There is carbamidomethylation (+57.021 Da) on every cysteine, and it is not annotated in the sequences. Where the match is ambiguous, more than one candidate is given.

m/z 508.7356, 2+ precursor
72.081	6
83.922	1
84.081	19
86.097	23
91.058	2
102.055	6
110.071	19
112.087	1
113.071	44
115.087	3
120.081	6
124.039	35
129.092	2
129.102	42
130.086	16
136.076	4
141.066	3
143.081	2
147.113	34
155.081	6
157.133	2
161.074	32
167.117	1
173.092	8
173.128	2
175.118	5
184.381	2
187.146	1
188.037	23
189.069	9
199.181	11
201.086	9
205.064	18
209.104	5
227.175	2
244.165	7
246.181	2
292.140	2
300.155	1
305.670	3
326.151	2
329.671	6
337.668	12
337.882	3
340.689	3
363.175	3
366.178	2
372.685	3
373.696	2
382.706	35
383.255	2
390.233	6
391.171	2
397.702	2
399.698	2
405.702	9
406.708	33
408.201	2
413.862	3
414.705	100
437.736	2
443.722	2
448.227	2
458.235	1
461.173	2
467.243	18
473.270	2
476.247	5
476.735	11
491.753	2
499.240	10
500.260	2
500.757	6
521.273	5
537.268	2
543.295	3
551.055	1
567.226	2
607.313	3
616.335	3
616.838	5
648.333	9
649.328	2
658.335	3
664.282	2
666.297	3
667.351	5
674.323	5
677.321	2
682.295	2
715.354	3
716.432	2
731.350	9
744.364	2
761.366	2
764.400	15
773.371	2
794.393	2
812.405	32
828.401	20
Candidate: GMPGHM[Oxidation]GSVK
Est. probability: 50%
Other candidates: GM[Oxidation]PGHMGSVK (50%)
Same sequence; the site is what is uncertain.
Peak assignments, assuming the first: 72.081 = immonium V, 84.081 = immonium K-NH3, 110.071 = immonium H, 129.102 = y1-H2O, 130.086 = y1-NH3, 147.113 = y1, 161.074 = a2, 189.069 = b2, 246.181 = y2, 292.140 = internal PGH, 305.670 = y6-CH4SO(2+), 337.668 = y6(2+), 366.178 = y7(2+), 382.706 = y8-CH4SO(2+), 390.233 = y4, 405.702 = y8-H2O(2+), 414.705 = y8(2+), 473.270 = y5-CH4SO, 476.735 = precursor-CH4SO(2+), 537.268 = y5, 667.351 = y7-CH4SO, 674.323 = y6, 731.350 = y7, 764.400 = y8-CH4SO, 828.401 = y8

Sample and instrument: Proteins were subjected to digestion with trypsin.